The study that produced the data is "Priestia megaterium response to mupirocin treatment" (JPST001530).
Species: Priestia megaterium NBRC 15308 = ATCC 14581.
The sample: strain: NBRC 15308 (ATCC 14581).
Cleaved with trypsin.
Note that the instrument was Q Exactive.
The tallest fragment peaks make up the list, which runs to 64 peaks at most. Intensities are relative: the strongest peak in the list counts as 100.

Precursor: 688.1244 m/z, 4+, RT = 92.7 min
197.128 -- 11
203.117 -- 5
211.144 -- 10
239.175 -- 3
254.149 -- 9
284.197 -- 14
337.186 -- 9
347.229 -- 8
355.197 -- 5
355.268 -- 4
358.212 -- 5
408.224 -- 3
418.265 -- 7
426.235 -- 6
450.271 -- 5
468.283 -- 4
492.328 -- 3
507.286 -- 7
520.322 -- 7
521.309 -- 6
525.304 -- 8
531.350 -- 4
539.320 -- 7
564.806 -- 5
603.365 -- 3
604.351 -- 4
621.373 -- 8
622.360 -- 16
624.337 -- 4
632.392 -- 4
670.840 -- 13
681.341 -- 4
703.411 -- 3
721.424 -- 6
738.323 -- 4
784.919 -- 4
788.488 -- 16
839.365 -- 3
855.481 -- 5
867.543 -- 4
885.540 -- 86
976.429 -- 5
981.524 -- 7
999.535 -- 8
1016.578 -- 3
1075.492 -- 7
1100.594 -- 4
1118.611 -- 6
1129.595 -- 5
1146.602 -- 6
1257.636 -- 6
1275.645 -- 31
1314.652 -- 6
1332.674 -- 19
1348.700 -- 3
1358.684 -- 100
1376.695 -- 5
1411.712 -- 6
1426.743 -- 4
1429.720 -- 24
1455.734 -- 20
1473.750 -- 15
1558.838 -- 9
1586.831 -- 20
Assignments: 347.229 -> y3; 418.265 -> y4; 531.350 -> y5; 632.392 -> y6; 788.488 -> y8; 885.540 -> y9; 1016.578 -> y10; 284.197 -> b3; 520.322 -> b5; 621.373 -> b6; 855.481 -> b8; 999.535 -> b10; 1146.602 -> b11; 1275.645 -> b12; 1376.695 -> b13; 1473.750 -> b14; 1586.831 -> b15; 603.365 -> b6-H2O; 981.524 -> b10-H2O; 564.806 -> b11-H2O^2+; 1257.636 -> b12-H2O; 1358.684 -> b13-H2O; 1455.734 -> b14-H2O; 784.919 -> b15-H2O^2+; 492.328 -> a5; 1118.611 -> a11; 1348.700 -> a13; 1558.838 -> a15; 197.128 -> int PV; 211.144 -> int PI; 254.149 -> int PVG; 355.197 -> int PVGT; 358.212 -> int PIF; 468.283 -> int PVGTL; 539.320 -> int PVGTLA
Peptide candidates:
1. LGIVHTPHGSFETPIFMPVGTLATVK (prob. 99%)
Chemical formula: C128H201N31O34S; Monoisotopic mass: 2748.4673 Da; Explained intensity: 70%; Backbone bonds with an ion: 17 of 25